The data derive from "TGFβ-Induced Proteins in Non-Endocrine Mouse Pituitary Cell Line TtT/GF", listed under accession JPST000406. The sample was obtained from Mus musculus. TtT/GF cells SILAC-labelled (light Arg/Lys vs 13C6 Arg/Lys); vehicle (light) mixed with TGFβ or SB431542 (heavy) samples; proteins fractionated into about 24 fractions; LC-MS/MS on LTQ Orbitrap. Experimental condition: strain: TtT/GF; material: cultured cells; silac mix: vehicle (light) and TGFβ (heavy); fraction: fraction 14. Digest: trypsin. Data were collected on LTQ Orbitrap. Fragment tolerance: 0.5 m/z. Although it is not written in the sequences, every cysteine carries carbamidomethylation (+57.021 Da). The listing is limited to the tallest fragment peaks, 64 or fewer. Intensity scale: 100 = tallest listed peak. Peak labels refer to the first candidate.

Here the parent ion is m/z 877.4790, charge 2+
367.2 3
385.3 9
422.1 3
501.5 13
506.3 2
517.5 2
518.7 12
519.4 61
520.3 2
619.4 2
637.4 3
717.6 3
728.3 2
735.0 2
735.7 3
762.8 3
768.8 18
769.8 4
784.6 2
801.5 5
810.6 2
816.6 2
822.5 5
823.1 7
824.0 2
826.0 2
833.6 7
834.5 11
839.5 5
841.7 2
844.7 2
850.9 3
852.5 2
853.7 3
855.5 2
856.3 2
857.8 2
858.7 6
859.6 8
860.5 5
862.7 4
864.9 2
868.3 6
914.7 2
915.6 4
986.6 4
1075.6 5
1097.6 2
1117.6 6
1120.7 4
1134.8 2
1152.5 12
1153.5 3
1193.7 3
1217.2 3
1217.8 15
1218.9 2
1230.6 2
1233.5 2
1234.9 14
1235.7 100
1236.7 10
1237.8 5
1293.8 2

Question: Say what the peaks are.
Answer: y5 (519.4), y8 (915.6), y10 (1117.6), y11 (1230.6), y14²⁺ (784.6), b6 (637.4), b8 (839.5), b9 (986.6), b10 (1120.7), b11 (1235.7), y5-H2O (501.5), b5-H2O (506.3), b6-H2O (619.4), b11-H2O (1217.8), y5 isotope (520.3), b11-H2O isotope (1218.9), b11 isotope (1236.7)

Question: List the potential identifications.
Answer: SVHSLISDFK[+6.0201]DPPTAK[+6.0201]
Estimated confidence: high

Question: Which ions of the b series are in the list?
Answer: b6, b8, b9, b10 and b11.

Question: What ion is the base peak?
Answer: The peak at m/z 1235.7 comes from b11, that is, the first 11 residues (SVHSLISDFKD), charge 1+.

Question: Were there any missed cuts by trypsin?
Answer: The peptide contains none.